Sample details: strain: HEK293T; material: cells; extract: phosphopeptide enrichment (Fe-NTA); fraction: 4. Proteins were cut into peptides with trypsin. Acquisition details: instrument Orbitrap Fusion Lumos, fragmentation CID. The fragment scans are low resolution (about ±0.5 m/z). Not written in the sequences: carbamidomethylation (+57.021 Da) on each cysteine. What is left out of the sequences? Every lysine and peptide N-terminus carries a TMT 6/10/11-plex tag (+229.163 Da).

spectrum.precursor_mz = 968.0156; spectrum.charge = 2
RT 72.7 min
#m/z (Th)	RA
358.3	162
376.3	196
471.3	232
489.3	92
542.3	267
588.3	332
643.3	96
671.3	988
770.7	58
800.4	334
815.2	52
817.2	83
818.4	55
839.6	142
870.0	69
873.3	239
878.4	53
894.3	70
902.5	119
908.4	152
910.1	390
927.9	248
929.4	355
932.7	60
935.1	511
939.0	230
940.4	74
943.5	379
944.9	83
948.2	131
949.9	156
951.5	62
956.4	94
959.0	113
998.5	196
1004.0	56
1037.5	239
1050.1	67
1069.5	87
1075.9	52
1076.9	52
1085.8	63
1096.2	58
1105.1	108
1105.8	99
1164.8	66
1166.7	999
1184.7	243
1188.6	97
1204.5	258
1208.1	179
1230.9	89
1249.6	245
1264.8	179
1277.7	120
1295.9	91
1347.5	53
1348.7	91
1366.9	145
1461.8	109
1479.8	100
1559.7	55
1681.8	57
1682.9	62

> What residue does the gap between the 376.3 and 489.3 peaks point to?
They sit 113.0 apart, and that matches leucine or isoleucine (L/I) (residue mass 113.1).

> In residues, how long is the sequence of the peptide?
Length: 13 residues.

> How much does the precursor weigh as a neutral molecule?
Take the m/z, subtract 1.00728, multiply what remains by 2, and you get 1934.017 Da.

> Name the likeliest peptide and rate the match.
QLAEPAS[Phospho]EPDVLK (prob. 99%)

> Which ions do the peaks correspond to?
b1 = 358.3, y1 = 376.3, b2 = 471.3, y2 = 489.3, b3 = 542.3, y3 = 588.3, a4 = 643.3, b4 = 671.3, y5 = 800.4, b6 = 839.6, b7-H3PO4 = 908.4, y6 = 929.4, precursor-H2O 2+ = 959.0, y7-H3PO4 = 998.5, b8-H3PO4 = 1037.5, y8-H3PO4 = 1069.5, y9-H3PO4 = 1166.7, a9 = 1204.5, b10-H3PO4 = 1249.6, y9 = 1264.8, y10-H3PO4 = 1295.9, b10 = 1347.5, b11-H3PO4 = 1348.7, b12-H3PO4 = 1461.8, y12-H3PO4 = 1479.8

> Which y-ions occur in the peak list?
y1, y2, y3, y5, y6 and y9.

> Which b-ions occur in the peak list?
b1, b2, b3, b4, b6 and b10.

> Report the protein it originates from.
MAX gene-associated protein (MGA, Q8IWI9), residues 2915 to 2927.

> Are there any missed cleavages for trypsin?
None.